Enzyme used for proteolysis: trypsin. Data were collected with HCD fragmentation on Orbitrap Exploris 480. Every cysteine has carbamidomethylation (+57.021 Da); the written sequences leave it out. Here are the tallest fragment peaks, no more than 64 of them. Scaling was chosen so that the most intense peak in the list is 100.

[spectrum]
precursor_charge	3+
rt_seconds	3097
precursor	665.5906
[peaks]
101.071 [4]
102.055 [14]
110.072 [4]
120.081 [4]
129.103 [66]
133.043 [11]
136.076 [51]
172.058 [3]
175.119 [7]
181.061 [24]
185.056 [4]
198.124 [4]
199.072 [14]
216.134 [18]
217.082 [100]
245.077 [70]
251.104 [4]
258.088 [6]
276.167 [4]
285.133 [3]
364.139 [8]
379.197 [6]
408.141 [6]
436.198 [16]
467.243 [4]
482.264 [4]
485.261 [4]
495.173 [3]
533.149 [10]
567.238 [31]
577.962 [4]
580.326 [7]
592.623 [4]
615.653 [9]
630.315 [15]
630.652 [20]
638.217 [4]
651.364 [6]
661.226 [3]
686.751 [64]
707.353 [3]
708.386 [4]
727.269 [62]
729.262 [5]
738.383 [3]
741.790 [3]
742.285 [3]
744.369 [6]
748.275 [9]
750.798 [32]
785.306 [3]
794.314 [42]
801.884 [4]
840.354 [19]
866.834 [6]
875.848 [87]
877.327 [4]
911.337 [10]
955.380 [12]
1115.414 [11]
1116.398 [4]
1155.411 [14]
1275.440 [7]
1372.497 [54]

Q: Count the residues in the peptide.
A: 15 residues long.

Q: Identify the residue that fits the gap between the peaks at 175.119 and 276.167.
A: The residue mass of threonine (T) is 101.048, which matches the gap of 101.048.

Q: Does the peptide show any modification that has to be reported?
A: No.

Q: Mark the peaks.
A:
  102.055 E immonium
  133.043 C(cam) immonium
  136.076 Y immonium
  175.119 y1
  198.124 int SK-H2O
  216.134 int SK
  217.082 a2
  245.077 b2
  251.104 int YS
  276.167 y2
  364.139 y5^2
  379.197 int YSK
  408.141 b3
  436.198 y3
  495.173 b4
  533.149 int PCCD
  567.238 y4
  686.751 y10^2
  727.269 y5
  741.790 y11-H2O^2
  742.285 y11-NH3^2
  750.798 y11^2
  785.306 y12-H2O^2
  794.314 y12^2
  840.354 y6
  866.834 y13-H2O^2
  875.848 y13^2
  955.380 y7
  1115.414 y8
  1155.411 b9
  1275.440 y9
  1372.497 y10

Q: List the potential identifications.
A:
1. DEYSKPCCDLCMCTR | near certain, 99%

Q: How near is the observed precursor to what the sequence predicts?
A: The calculated m/z equals 665.5893; accordingly, the error equals +2.0 ppm.

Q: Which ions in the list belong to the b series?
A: b2, b3, b4 and b9.